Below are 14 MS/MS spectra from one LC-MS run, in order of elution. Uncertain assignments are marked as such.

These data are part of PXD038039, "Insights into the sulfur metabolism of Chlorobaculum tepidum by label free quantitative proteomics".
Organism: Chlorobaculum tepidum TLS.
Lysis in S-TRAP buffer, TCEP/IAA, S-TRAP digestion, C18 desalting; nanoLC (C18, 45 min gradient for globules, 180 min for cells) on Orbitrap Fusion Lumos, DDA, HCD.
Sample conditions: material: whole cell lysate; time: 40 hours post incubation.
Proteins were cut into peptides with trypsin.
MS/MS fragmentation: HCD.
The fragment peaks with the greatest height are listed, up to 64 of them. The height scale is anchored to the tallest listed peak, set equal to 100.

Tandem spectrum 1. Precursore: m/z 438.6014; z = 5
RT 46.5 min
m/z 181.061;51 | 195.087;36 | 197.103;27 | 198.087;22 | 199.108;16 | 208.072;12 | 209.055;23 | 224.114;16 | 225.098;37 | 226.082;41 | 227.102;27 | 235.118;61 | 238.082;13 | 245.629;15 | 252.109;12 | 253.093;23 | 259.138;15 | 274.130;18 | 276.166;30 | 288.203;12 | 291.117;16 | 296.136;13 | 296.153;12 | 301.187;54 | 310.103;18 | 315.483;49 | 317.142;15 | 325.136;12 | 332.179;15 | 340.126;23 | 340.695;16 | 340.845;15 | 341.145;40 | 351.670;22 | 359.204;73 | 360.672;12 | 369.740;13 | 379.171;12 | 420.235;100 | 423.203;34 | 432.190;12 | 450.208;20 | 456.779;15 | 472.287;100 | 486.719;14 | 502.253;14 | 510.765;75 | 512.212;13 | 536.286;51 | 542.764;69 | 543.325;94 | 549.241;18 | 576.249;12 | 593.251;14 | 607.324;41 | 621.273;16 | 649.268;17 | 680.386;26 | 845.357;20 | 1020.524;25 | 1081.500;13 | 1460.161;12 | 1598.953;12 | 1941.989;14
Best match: QNETGHVSHDPENHALM[Oxidation]TR
ID confidence: 0.90
Lower-ranked matches: nothing close
Bond coverage: 5 of 18
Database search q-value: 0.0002
Precursor neutral mass: 2187.971 Da
Peak identities: 276.166 [y2]; 423.203 [y3]; 536.286 [y4]; 607.324 [y5]; 542.764 [y9++]; 259.138 [y2-NH3]; 359.204 [y3-CH4SO]; 472.287 [y4-CH4SO]; 543.325 [y5-CH4SO]; 680.386 [y6-CH4SO]; 1020.524 [y9-CH4SO]; 510.765 [y9-CH4SO++]; 225.098 [b2-H2O]; 226.082 [b2-NH3]; 512.212 [b5-H2O]; 649.268 [b6-H2O]; 325.136 [b6-H2O++]; 486.719 [b9-H2O++]; 593.251 [b11-NH3++]; 296.136 [internal TGH]; 340.126 [internal SHD]; 341.145 [internal PEN]; 549.241 [internal PENHA]

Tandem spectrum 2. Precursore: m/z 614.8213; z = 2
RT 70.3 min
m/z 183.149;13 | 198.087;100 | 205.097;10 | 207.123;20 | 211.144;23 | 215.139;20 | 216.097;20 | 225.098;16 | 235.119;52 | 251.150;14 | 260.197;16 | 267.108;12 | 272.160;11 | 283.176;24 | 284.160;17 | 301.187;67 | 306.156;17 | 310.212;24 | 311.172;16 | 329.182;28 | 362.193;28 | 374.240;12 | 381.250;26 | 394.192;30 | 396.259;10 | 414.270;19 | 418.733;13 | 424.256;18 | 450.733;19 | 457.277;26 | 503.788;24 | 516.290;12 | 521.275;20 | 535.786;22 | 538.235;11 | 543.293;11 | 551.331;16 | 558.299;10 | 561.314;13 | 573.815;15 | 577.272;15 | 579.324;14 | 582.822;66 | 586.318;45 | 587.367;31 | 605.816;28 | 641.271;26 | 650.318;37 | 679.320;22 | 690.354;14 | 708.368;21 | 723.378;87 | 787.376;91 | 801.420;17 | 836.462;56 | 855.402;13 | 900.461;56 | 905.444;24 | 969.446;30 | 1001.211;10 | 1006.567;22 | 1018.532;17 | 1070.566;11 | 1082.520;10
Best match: GTGLLHEM[Oxidation]NLK
ID confidence: 0.99
Lower-ranked matches: nothing close
Bond coverage: 9 of 10
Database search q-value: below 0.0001
Precursor neutral mass: 1227.628 Da
Peak identities: 260.197 [y2]; 374.240 [y3]; 521.275 [y4]; 650.318 [y5]; 787.376 [y6]; 394.192 [y6++]; 900.461 [y7]; 450.733 [y7++]; 1070.566 [y9]; 535.786 [y9++]; 216.097 [b3]; 329.182 [b4]; 579.324 [b6]; 708.368 [b7]; 855.402 [b8]; 969.446 [b9]; 1082.520 [b10]; 457.277 [y4-CH4SO]; 586.318 [y5-CH4SO]; 723.378 [y6-CH4SO]; 362.193 [y6-CH4SO++]; 836.462 [y7-CH4SO]; 418.733 [y7-CH4SO++]; 1006.567 [y9-CH4SO]; 503.788 [y9-CH4SO++]; 198.087 [b3-H2O]; 311.172 [b4-H2O]; 424.256 [b5-H2O]; 561.314 [b6-H2O]; 690.354 [b7-H2O]; 905.444 [b9-CH4SO]; 1018.532 [b10-CH4SO]; 301.187 [a4]; 551.331 [a6]; 582.822 [parent-CH4SO++]; 605.816 [parent-H2O++]; 251.150 [internal LH]; 267.108 [internal HE]; 272.160 [internal TGL]

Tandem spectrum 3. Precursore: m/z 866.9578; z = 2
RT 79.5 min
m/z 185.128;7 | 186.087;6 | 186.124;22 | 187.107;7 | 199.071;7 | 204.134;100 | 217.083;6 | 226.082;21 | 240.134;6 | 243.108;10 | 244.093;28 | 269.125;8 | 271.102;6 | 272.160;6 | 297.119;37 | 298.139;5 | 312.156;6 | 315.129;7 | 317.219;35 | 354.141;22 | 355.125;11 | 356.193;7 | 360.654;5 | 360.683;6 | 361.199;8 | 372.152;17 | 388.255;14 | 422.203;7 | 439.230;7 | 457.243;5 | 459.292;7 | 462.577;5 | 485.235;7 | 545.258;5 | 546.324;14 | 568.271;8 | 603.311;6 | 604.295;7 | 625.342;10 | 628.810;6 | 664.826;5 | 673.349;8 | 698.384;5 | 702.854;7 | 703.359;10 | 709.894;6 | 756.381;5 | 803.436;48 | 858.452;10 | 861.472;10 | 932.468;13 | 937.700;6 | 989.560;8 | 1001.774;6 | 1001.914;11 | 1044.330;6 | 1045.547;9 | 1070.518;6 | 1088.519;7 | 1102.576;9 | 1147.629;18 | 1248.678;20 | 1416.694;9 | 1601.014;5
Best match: ENAGLTGTKSEVSAAIGK
ID confidence: 0.99
Lower-ranked matches: nothing close
Bond coverage: 13 of 17
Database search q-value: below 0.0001
Precursor neutral mass: 1731.901 Da
Peak identities: 204.134 [y2]; 317.219 [y3]; 388.255 [y4]; 459.292 [y5]; 546.324 [y6]; 861.472 [y9]; 989.560 [y10]; 1147.629 [y12]; 1248.678 [y13]; 709.894 [y15++]; 244.093 [b2]; 315.129 [b3]; 372.152 [b4]; 485.235 [b5]; 1088.519 [b11]; 1416.694 [b15]; 186.124 [y2-H2O]; 187.107 [y2-NH3]; 226.082 [b2-H2O]; 297.119 [b3-H2O]; 354.141 [b4-H2O]; 355.125 [b4-NH3]; 568.271 [b6-H2O]; 1070.518 [b11-H2O]; 628.810 [b13-H2O++]; 664.826 [b14-NH3++]; 756.381 [b16-H2O++]; 457.243 [a5]; 185.128 [internal AI]; 186.087 [internal NA]; 199.071 [internal SE-H2O]; 217.083 [internal SE]; 243.108 [internal NAG]; 272.160 [internal GLT]; 356.193 [internal NAGL]

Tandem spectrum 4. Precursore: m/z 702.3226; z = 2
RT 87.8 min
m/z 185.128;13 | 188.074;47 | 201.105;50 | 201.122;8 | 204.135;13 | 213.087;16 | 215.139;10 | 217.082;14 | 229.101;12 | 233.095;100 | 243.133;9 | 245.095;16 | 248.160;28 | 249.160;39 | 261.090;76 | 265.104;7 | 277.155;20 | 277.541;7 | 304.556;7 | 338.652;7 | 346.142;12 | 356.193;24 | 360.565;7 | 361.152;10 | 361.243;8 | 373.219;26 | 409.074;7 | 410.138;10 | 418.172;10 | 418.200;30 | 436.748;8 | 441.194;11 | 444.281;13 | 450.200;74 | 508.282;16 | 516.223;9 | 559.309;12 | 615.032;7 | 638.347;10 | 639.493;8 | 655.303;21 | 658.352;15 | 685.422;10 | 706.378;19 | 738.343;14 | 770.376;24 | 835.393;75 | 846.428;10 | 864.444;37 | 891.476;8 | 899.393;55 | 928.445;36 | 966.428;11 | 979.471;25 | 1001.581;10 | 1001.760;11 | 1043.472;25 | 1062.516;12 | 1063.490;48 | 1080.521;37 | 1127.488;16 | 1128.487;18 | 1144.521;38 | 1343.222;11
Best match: LYPMPM[Oxidation]TSYER
ID confidence: 0.85
Lower-ranked matches: nothing close
Bond coverage: 3 of 10
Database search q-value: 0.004
Precursor neutral mass: 1402.631 Da
Peak identities: 655.303 [y5]; 899.393 [y7]; 450.200 [y7++]; 1127.488 [y9]; 277.155 [b2]; 738.343 [y6-CH4SO]; 835.393 [y7-CH4SO]; 418.200 [y7-CH4SO++]; 441.194 [y7-H2O++]; 1063.490 [y9-CH4SO]; 356.193 [b3-H2O]; 249.160 [a2]; 1128.487 [y9 13C]
Likely interfering peptide: METDGTFDM[Oxidation]ITK [z=2] - 248.160 [y2]; 261.090 [b2]; 361.243 [y3]; 508.282 [y4]; 770.376 [y6]; 928.445 [y8]; 1043.472 [y9]; 1144.521 [y10]

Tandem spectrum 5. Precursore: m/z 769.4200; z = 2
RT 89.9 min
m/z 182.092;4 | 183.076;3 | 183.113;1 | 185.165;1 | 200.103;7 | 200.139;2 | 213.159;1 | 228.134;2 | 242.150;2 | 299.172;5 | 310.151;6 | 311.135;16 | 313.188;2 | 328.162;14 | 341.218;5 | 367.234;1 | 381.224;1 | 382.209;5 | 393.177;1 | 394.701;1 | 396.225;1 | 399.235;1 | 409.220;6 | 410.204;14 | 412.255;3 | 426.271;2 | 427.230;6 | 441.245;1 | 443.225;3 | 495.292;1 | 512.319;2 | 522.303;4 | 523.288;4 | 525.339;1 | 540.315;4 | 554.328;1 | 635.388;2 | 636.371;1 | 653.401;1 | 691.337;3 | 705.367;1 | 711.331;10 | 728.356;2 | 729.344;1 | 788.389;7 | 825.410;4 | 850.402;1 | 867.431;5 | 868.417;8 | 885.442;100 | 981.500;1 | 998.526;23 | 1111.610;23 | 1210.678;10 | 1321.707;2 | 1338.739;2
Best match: QAQVLLPPSQSVDR
ID confidence: 0.99
Lower-ranked matches: nothing close
Bond coverage: 7 of 13
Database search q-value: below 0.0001
Precursor neutral mass: 1536.825 Da
Peak identities: 691.337 [y6]; 788.389 [y7]; 394.701 [y7++]; 885.442 [y8]; 443.225 [y8++]; 998.526 [y9]; 1111.610 [y10]; 1210.678 [y11]; 1338.739 [y12]; 200.103 [b2]; 328.162 [b3]; 427.230 [b4]; 540.315 [b5]; 653.401 [b6]; 867.431 [y8-H2O]; 868.417 [y8-NH3]; 981.500 [y9-NH3]; 1321.707 [y12-NH3]; 182.092 [b2-H2O]; 183.076 [b2-NH3]; 310.151 [b3-H2O]; 311.135 [b3-NH3]; 409.220 [b4-H2O]; 410.204 [b4-NH3]; 522.303 [b5-H2O]; 523.288 [b5-NH3]; 635.388 [b6-H2O]; 636.371 [b6-NH3]; 399.235 [a4]; 512.319 [a5]; 185.165 [internal VL-CO]; 200.139 [internal QV-CO]; 213.159 [internal VL]; 228.134 [internal QV]; 299.172 [internal AQV]; 341.218 [internal QVL]; 412.255 [internal AQVL]

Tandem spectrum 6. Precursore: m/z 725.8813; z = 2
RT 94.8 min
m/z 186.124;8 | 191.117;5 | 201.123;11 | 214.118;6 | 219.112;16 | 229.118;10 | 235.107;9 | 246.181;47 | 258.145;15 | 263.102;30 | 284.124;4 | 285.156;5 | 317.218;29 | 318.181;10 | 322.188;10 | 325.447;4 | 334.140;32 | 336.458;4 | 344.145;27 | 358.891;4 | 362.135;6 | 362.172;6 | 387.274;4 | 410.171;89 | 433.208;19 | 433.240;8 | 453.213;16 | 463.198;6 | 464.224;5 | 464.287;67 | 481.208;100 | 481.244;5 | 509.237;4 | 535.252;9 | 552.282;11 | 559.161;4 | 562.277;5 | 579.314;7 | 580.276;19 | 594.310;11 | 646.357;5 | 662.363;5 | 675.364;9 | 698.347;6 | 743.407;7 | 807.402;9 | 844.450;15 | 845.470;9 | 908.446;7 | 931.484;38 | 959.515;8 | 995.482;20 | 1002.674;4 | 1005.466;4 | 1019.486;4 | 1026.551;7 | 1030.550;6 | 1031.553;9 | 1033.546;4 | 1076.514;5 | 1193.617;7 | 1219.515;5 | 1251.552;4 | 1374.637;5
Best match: SGIYANGIIESAQK
ID confidence: 0.90
Lower-ranked matches: nothing close
Bond coverage: 7 of 13
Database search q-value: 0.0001
Precursor neutral mass: 1449.748 Da
Peak identities: 433.240 [y4]; 562.277 [y5]; 675.364 [y6]; 845.470 [y8]; 959.515 [y9]; 1030.550 [y10]; 1193.617 [y11]; 258.145 [b3]
Likely interfering peptide: LDDISTSGM[Oxidation]ELVR [z=2] - 229.118 [b2]; 344.145 [b3]; 387.274 [y3]; 807.402 [y7]; 908.446 [y8]; 995.482 [y9]

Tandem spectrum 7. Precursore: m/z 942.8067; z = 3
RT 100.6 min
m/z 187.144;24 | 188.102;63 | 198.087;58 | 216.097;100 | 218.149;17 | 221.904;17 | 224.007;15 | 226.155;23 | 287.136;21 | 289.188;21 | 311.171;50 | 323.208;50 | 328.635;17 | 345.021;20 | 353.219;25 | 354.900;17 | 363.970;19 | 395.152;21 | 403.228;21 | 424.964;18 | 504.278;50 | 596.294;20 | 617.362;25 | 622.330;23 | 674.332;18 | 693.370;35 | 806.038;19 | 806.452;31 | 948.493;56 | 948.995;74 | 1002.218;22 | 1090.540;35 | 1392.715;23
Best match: NTINGLNGM[Oxidation]PPKGGNAALTDEQLTNAAK
ID confidence: 0.90
Lower-ranked matches: nothing close
Bond coverage: 8 of 27
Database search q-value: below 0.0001
Precursor neutral mass: 2825.398 Da
Peak identities: 218.149 [y2]; 289.188 [y3]; 403.228 [y4]; 504.278 [y5]; 617.362 [y6]; 1090.540 [y10]; 948.493 [y19++]; 216.097 [b2]; 198.087 [b2-H2O]; 311.171 [b3-H2O]; 596.294 [b6-NH3]; 188.102 [a2]; 226.155 [internal PK]; 287.136 [internal TNA]; 323.208 [internal PPK]; 948.995 [y19++ 13C]

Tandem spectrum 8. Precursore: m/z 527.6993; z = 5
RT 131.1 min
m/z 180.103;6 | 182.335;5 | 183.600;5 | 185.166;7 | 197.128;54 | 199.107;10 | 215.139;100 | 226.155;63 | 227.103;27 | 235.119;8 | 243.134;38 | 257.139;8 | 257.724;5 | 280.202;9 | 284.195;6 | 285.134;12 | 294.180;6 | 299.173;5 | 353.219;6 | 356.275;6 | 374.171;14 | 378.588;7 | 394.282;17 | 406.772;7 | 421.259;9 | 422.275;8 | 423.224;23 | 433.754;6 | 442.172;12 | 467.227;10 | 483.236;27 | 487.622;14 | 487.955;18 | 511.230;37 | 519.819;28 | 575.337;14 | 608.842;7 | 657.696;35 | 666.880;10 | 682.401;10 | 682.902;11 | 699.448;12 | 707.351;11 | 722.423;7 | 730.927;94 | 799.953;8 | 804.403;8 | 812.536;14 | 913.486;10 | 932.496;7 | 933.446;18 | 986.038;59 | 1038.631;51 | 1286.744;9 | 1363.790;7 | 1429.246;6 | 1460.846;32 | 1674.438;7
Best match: LEPKPVPEFHPPVEPEITRPVVK
ID confidence: 0.90
Lower-ranked matches: nothing close
Bond coverage: 7 of 22
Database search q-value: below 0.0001
Precursor neutral mass: 2633.460 Da
Peak identities: 699.448 [y6]; 812.536 [y7]; 406.772 [y7++]; 1038.631 [y9]; 519.819 [y9++]; 1363.790 [y12]; 682.401 [y12++]; 1460.846 [y13]; 730.927 [y13++]; 487.622 [y13+++]; 986.038 [y17++]; 657.696 [y17+++]; 243.134 [b2]; 575.337 [y10-H2O++]; 215.139 [a2]; 197.128 [internal PV]; 199.107 [internal EP-CO]; 226.155 [internal PK]; 227.103 [internal EP]; 235.119 [internal HP]; 257.139 [internal FH-CO]; 285.134 [internal FH]; 294.180 [internal PVP]; 374.171 [internal PEF]; 422.275 [internal PKPV]; 423.224 [internal PVPE]; 511.230 [internal PEFH]; 707.351 [internal PVPEFH]; 487.955 [y13+++ 13C]; 682.902 [y12++ 13C]

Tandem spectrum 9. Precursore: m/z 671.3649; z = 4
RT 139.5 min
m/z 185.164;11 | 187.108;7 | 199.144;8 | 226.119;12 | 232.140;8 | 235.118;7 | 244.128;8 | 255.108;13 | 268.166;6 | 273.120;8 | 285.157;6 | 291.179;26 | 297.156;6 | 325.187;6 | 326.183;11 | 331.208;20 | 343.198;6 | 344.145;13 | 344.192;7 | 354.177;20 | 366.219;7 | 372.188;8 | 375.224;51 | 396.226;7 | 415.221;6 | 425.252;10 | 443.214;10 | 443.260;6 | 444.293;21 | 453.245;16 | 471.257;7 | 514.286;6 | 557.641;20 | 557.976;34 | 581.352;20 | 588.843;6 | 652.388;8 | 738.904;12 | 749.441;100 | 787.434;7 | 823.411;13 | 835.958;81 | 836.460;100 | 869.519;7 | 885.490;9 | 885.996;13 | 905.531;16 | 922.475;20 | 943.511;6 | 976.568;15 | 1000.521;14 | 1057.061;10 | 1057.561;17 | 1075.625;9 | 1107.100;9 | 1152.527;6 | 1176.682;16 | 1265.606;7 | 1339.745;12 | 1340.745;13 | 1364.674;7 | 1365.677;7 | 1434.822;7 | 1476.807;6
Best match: VGAGSVVLDDVPPHYTVAGVPAHIVGR
ID confidence: 0.99
Lower-ranked matches: nothing close
Bond coverage: 19 of 26
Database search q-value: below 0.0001
Precursor neutral mass: 2681.430 Da
Peak identities: 232.140 [y2]; 331.208 [y3]; 444.293 [y4]; 581.352 [y5]; 291.179 [y5++]; 652.388 [y6]; 749.441 [y7]; 375.224 [y7++]; 905.531 [y9]; 976.568 [y10]; 1176.682 [y12]; 588.843 [y12++]; 1339.745 [y13]; 1476.807 [y14]; 738.904 [y14++]; 787.434 [y15++]; 835.958 [y16++]; 557.641 [y16+++]; 885.490 [y17++]; 1000.521 [y19++]; 1057.061 [y20++]; 285.157 [b4]; 372.188 [b5]; 471.257 [b6]; 354.177 [b5-H2O]; 453.245 [b6-H2O]; 344.192 [a5]; 443.260 [a6]; 187.108 [internal SV]; 199.144 [internal VV]; 226.119 [internal GSV-H2O]; 235.118 [internal PH]; 244.128 [internal GSV]; 268.166 [internal VPA]; 273.120 [internal GAGS]; 325.187 [internal AGVP]; 343.198 [internal GSVV]; 344.145 [internal LDD]; 443.214 [internal VLDD]; 557.976 [y16+++ 13C]; 836.460 [y16++ 13C]; 885.996 [y17++ 13C]; 1057.561 [y20++ 13C]; 1340.745 [y13 13C]

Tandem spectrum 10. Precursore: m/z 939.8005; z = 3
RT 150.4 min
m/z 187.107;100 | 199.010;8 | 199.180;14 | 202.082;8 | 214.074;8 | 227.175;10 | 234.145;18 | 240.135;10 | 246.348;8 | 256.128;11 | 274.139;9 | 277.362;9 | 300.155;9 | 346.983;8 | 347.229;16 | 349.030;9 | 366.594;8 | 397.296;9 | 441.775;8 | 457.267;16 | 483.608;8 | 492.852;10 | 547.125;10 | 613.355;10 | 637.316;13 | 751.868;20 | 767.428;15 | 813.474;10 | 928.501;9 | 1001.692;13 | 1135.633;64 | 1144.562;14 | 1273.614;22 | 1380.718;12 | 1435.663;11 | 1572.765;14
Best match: LIEKESLDSEEIDAIVSSETAVANSPA
ID confidence: 0.90
Lower-ranked matches: nothing close
Bond coverage: 9 of 26
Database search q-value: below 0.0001
Precursor neutral mass: 2816.380 Da
Peak identities: 187.107 [y2]; 274.139 [y3]; 227.175 [b2]; 613.355 [b5]; 813.474 [b7]; 928.501 [b8]; 1144.562 [b10]; 1273.614 [b11]; 637.316 [b11++]; 1572.765 [b14]; 256.128 [y3-H2O]; 234.145 [b4-NH3++]; 199.180 [a2]; 202.082 [internal NS]; 300.155 [internal IDA]

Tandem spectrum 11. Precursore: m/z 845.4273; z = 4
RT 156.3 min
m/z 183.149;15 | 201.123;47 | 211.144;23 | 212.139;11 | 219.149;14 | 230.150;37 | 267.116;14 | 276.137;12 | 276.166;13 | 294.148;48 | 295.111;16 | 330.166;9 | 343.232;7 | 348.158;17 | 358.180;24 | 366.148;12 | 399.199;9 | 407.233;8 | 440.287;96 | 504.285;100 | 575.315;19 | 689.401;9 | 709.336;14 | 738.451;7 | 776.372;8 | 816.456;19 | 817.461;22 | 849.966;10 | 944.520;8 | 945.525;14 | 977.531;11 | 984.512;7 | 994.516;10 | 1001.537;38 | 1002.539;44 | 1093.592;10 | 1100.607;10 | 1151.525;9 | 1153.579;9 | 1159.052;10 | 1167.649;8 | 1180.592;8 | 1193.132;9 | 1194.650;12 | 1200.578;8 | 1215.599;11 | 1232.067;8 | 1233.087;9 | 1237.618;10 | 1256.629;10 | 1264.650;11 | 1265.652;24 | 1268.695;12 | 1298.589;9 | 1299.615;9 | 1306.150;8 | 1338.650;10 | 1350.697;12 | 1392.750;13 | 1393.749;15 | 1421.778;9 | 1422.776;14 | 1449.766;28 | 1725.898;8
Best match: TVM[Oxidation]FAIDHGYFQGPTTGLERPDVNIVPLM[Oxidation]K
ID confidence: 0.90
Lower-ranked matches: nothing close
Bond coverage: 7 of 29
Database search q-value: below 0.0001
Precursor neutral mass: 3377.680 Da
Peak identities: 294.148 [y2]; 407.233 [y3]; 504.285 [y4]; 201.123 [b2]; 348.158 [b3]; 1151.525 [b10]; 1298.589 [b11]; 230.150 [y2-CH4SO]; 276.137 [y2-H2O]; 343.232 [y3-CH4SO]; 440.287 [y4-CH4SO]; 776.372 [b7-H2O]; 1159.052 [b21-H2O++]; 358.180 [internal PLM[Oxidation]]; 366.148 [internal M[Oxidation]FA]

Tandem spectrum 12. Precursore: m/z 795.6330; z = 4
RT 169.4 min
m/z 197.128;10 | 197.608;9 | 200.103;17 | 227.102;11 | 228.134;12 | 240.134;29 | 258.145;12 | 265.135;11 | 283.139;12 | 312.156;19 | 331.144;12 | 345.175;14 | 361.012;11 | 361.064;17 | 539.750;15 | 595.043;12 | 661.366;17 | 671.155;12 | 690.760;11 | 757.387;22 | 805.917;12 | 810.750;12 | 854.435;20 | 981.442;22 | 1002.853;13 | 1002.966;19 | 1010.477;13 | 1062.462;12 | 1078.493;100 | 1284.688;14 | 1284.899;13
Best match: EKSPYLLQHAWNPVDWHPWGEEAFSR
ID confidence: 0.60
Lower-ranked matches: nothing close
Precursor neutral mass: 3178.503 Da
Peak identities: 981.442 [y8]; 1078.493 [y9]; 539.750 [y9++]; 258.145 [b2]; 345.175 [b3]; 240.134 [b2-H2O]; 312.156 [internal PVD]

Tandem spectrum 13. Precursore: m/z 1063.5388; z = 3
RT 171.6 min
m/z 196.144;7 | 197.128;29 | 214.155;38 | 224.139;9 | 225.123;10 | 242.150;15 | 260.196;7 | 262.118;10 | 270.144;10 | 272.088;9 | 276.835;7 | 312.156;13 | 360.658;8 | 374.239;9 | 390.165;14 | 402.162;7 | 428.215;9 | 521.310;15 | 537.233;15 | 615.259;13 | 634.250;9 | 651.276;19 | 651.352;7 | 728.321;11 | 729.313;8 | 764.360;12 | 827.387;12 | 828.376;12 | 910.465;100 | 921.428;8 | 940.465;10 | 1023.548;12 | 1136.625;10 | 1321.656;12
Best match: QLSSDTNVLSSLSADQYDKLIPYEFNIK
ID confidence: 0.90
Lower-ranked matches: nothing close
Bond coverage: 7 of 27
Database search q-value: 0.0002
Precursor neutral mass: 3187.595 Da
Peak identities: 260.196 [y2]; 374.239 [y3]; 521.310 [y4]; 910.465 [y7]; 1023.548 [y8]; 1136.625 [y9]; 242.150 [b2]; 224.139 [b2-H2O]; 225.123 [b2-NH3]; 312.156 [b3-NH3]; 615.259 [b6-NH3]; 728.321 [b7-H2O]; 827.387 [b8-H2O]; 828.376 [b8-NH3]; 940.465 [b9-H2O]; 214.155 [a2]; 262.118 [internal FN]; 390.165 [internal PYE]; 402.162 [internal SADQ]; 537.233 [internal PYEF]; 651.276 [internal PYEFN]; 764.360 [internal PYEFNI]

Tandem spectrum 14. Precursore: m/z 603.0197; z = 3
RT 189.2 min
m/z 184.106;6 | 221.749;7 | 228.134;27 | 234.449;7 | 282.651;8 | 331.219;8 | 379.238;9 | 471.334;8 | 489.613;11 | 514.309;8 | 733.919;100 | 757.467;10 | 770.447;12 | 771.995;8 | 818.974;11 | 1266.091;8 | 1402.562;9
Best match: GLGLPAAELLDAILERR
ID confidence: 0.90
Lower-ranked matches: nothing close
Bond coverage: 5 of 16
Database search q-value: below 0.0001
Precursor neutral mass: 1806.037 Da
Peak identities: 331.219 [y2]; 757.467 [y6]; 379.238 [y6++]; 733.919 [y13++]; 818.974 [y15++]; 228.134 [b3]